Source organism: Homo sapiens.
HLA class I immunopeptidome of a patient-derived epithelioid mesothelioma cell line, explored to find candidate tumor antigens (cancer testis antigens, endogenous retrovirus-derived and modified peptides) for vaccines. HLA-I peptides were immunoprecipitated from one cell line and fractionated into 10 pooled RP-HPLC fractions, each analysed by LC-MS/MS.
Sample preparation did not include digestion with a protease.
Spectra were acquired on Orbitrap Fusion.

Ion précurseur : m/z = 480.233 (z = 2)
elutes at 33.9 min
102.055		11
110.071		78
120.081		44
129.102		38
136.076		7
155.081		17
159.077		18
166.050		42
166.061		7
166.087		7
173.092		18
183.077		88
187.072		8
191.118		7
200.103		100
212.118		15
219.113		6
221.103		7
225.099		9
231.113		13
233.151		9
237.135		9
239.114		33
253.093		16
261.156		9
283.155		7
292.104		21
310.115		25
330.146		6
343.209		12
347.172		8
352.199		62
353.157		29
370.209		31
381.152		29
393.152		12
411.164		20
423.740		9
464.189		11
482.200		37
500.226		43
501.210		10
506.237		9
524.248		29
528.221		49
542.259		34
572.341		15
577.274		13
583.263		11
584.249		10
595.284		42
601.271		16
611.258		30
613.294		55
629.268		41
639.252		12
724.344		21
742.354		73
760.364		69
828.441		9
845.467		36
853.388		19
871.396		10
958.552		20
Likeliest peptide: AQFAGDHTL [99%]
Modified residues: none | Elemental formula: C42H62N12O14 | Calculated mass: 958.4508 Da | Share of listed intensity explained: 55% | Bonds covered: 5 of 8 | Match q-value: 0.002 | Stretches of unproven order: A1-Q2, G5-D6, T8-L9
Explained peaks:
110.07 → immonium H
120.08 → immonium F
183.08 → b2-NH3
191.12 → FA-CO internal
200.10 → b2
219.11 → FA internal
221.10 → HT-H2O internal
225.10 → DH-CO internal
233.15 → y2
239.11 → HT internal
253.09 → DH internal
310.12 → GDH internal
330.15 → b3-NH3
347.17 → b3
352.20 → y3-H2O
370.21 → y3
381.15 → AGDH internal
411.16 → GDHT internal
524.25 → y5-H2O
542.26 → y5
595.28 → y6-H2O
613.29 → y6
742.35 → y7-H2O
760.36 → y7
871.40 → y8-NH3